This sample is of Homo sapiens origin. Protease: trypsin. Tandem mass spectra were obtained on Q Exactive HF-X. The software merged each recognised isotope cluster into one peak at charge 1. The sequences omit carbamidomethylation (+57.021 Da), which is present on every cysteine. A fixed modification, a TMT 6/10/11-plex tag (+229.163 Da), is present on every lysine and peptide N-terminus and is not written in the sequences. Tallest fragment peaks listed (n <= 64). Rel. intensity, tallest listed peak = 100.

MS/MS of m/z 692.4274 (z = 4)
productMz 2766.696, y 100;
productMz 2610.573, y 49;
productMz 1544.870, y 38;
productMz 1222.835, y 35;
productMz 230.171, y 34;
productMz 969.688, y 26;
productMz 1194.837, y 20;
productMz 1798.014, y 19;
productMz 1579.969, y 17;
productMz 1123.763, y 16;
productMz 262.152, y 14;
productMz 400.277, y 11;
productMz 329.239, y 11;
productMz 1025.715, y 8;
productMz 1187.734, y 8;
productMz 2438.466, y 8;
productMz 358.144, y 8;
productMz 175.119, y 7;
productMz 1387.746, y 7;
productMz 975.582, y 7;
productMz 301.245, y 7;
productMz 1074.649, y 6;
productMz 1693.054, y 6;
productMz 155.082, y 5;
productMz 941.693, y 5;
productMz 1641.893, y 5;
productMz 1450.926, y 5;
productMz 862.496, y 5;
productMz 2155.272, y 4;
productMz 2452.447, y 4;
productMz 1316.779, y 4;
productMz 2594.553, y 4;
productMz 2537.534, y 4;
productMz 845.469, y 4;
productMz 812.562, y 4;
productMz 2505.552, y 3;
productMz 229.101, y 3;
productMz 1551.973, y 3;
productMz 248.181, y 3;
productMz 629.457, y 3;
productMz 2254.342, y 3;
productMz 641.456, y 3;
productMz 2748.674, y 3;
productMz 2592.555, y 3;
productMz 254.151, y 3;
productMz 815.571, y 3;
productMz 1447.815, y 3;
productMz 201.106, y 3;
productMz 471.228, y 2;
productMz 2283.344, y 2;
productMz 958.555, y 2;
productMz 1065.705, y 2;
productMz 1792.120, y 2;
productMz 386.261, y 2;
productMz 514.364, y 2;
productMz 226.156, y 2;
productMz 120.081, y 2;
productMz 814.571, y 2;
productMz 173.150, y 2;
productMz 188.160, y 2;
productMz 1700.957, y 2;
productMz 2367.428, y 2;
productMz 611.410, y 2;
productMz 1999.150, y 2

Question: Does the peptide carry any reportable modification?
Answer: None.

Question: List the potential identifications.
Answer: VAIVKPGVPMEIVLNKESR (confidence 0.99)

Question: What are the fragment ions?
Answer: [(175.119, "y1"), (262.152, "y2"), (862.496, "y5"), (975.582, "y6"), (1074.649, "y7"), (1187.734, "y8"), (1316.779, "y9"), (1447.815, "y10"), (1544.870, "y11"), (1700.957, "y13"), (1798.014, "y14"), (2155.272, "y15"), (2254.342, "y16"), (2367.428, "y17"), (2438.466, "y18"), (329.239, "b1"), (400.277, "b2"), (969.688, "b5"), (1123.763, "b7"), (1222.835, "b8"), (1450.926, "b10"), (1579.969, "b11"), (1693.054, "b12"), (1792.120, "b13"), (2505.552, "b17"), (845.469, "y5-NH3"), (958.555, "y6-NH3"), (301.245, "a1"), (941.693, "a5"), (1194.837, "a8"), (1551.973, "a11"), (2766.696, "precursor"), (155.082, "internal-PG"), (201.106, "internal-PM-CO"), (229.101, "internal-PM"), (254.151, "internal-PGV"), (358.144, "internal-PME"), (471.228, "internal-PMEI"), (611.410, "internal-VKPG"), (641.456, "internal-AIVK"), (230.171, "tag ion")]

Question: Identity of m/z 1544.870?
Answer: You are looking at y11 at m/z 1544.870, which corresponds to the last 11 residues (PMEIVLNKESR), charge 1+.

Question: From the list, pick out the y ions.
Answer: y1, y2, y5, y6, y7, y8, y9, y10, y11, y13, y14, y15, y16, y17 and y18.

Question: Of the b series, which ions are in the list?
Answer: b1, b2, b5, b7, b8, b10, b11, b12, b13 and b17.